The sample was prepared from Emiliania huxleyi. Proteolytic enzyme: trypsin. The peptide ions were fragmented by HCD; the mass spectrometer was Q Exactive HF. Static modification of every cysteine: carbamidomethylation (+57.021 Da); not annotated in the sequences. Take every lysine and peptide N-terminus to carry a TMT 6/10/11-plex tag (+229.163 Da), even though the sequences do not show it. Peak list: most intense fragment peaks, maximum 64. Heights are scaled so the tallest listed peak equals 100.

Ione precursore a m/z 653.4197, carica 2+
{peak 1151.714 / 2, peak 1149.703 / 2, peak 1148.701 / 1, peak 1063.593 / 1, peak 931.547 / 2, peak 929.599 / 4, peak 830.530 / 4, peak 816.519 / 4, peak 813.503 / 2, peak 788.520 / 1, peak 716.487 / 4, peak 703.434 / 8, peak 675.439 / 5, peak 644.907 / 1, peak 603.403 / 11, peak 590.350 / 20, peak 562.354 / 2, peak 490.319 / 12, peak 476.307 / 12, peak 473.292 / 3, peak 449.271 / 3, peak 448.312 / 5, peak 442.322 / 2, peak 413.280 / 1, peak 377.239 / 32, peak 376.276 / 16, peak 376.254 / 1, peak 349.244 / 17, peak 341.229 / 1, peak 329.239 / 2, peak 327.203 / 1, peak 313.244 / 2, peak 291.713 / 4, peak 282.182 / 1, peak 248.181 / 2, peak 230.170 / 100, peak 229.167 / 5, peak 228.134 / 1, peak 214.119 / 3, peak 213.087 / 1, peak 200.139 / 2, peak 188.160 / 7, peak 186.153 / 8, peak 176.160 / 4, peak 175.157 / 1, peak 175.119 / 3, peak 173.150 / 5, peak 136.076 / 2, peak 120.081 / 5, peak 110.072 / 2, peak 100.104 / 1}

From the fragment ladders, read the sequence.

Since the precursor at m/z 653.4197 has charge 2+, its neutral mass is 1304.825 Da.

y ions read from the C-terminal end; the starting point is water plus a proton (19.018):
y1 376.276: +357.258 = K(+229.16)
y2 490.319: +114.043 = N
y3 603.403: +113.084 = L/I
y4 716.487: +113.084 = L/I
y5 830.530: +114.043 = N
y6 929.599: +99.069 = V
MH+ exceeds the last y ion by 376.23, corresponding to F with the terminal +229.16

b fragments, read from the N-terminus, starting with one proton (1.007):
b1 377.239: +376.232 = F with the terminal +229.16
b2 476.307: +99.068 = V
b3 590.350: +114.043 = N
b4 703.434: +113.084 = L/I
b5 816.519: +113.085 = L/I
Step from the final b ion to the whole peptide (MH+ - H2O): 471.30 = possibly K(+229.16) + N

The match is the peptide FVNLLNK. Its calculated mass is 1304.822 Da. Note that the steps do not separate L from I.

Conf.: 0.98
Annotated peaks: 230.170 [intact tag] | 377.239 [b1] | 590.350 [b3] | 349.244 [a1] | 376.276 [y1] | 476.307 [b2] | 490.319 [y2] | 603.403 [y3] | 703.434 [b4] | 675.439 [a4] | 448.312 [a2] | 120.081 [imm(F)] | 830.530 [y5] | 816.519 [b5] | 929.599 [y6] | 716.487 [y4] | 473.292 [y2-17] | 214.119 [internal VN] | 562.354 [a3] | 200.139 [internal NL-28] | 813.503 [y5-17] | 327.203 [internal VNL] | 644.907 [precursor-17^2] | 228.134 [internal NL] | 788.520 [a5]